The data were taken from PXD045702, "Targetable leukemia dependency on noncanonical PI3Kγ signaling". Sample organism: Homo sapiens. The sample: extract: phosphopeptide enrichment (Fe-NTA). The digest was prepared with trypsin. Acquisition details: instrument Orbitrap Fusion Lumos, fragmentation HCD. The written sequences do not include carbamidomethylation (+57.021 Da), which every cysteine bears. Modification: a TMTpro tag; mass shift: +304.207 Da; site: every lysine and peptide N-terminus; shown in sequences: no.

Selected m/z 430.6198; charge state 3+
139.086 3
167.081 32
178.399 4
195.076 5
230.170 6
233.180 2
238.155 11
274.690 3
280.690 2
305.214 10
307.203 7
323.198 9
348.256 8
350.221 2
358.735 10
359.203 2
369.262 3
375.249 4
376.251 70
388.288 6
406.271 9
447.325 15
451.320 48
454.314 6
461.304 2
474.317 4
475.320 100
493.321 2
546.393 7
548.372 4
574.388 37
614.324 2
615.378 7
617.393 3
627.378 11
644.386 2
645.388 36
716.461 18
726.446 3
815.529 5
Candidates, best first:
1. AVVVS(-18.01)PK (highly likely)
PTMs: dehydration on S5
Share of listed intensity explained: 72%
Bond coverage: 6 of 6
Measured neutral mass: 1288.838 Da
Fragment assignments:
139.086  internal S(-18.01)P-CO
167.081  internal S(-18.01)P
274.690  y2++
305.214  intact tag
348.256  a1
350.221  y4-NH3++
358.735  y4++
376.251  b1
447.325  a2
451.320  y1
475.320  b2
546.393  a3
548.372  y2
574.388  b3
617.393  y3
716.461  y4
815.529  y5